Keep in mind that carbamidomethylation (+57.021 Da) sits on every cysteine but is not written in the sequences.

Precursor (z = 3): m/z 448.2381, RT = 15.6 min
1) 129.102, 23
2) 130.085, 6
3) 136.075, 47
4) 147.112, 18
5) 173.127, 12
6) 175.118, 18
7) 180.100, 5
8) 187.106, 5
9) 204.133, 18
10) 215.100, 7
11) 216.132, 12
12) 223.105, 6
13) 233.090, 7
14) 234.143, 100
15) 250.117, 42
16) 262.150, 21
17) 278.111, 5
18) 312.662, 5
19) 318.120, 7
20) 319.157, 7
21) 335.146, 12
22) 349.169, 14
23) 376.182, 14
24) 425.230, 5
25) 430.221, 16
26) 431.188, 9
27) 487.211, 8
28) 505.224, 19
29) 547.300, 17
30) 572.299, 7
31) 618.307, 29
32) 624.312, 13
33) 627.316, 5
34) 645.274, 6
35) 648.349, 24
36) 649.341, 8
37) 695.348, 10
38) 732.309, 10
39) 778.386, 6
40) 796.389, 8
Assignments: y(1)+ (175.118), b(6)++ (312.662), y(2)-NH3+ (318.120), y(2)+ (335.146), y(3)-H2O+ (430.221), y(4)+ (547.300), y(10)++ (572.299), b(6)+ (624.312), y(11)-H2O++ (627.316), y(5)+ (648.349), b(7)+ (695.348), b(8)-H2O+ (778.386), b(8)+ (796.389)
Interpretation: AQRPNGATVLCR
Confidence: 99%
Modifications: only the fixed ones; Elemental formula: C54H95N21O17S; Precursor mass error: -0.8 ppm; Bond coverage: 6 of 11; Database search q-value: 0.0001; Precursor neutral mass: 1341.692 Da

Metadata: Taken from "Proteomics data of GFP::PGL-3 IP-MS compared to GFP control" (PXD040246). Sample origin: Caenorhabditis elegans. The digesting enzyme was trypsin. Tandem mass spectra were obtained on Orbitrap Exploris 480 by means of HCD fragmentation.